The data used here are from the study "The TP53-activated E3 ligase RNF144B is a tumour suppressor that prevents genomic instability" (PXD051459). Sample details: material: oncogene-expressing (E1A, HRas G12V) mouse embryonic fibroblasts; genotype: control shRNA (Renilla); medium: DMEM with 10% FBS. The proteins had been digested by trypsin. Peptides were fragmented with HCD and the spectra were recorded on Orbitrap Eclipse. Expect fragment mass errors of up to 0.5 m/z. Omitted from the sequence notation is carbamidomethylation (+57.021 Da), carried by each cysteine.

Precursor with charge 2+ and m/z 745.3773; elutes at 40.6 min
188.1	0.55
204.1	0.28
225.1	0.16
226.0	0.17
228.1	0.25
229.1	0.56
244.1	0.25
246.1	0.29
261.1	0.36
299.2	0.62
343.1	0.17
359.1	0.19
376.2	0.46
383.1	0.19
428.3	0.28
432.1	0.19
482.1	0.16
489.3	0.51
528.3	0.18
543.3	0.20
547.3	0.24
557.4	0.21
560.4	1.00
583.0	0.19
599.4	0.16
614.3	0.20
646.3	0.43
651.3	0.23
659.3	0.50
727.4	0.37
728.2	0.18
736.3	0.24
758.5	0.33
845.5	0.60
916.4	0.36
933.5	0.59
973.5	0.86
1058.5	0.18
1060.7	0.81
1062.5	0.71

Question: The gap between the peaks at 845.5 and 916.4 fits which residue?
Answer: gap=70.9; residue=alanine (A); residue mass=71.0

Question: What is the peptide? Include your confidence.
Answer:
* LDNSSGASVVAIDNK - firm, 99%

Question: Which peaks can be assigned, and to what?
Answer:
  229.1 b2
  244.1 y2-NH3
  261.1 y2
  343.1 b3
  359.1 y3-NH3
  376.2 y3
  489.3 y4
  543.3 y5-NH3
  560.4 y5
  659.3 y6
  736.3 prec-H2O++
  758.5 y7
  845.5 y8
  916.4 y9
  973.5 y10
  1060.7 y11

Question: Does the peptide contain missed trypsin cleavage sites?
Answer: Zero missed sites.

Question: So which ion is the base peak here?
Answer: m/z 560.4 is y5: the last 5 residues (AIDNK), charge 1+.

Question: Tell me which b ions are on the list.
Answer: b2 and b3.

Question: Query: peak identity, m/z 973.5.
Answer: At m/z 973.5: y10, corresponding to the last 10 residues (GASVVAIDNK), charge 1+.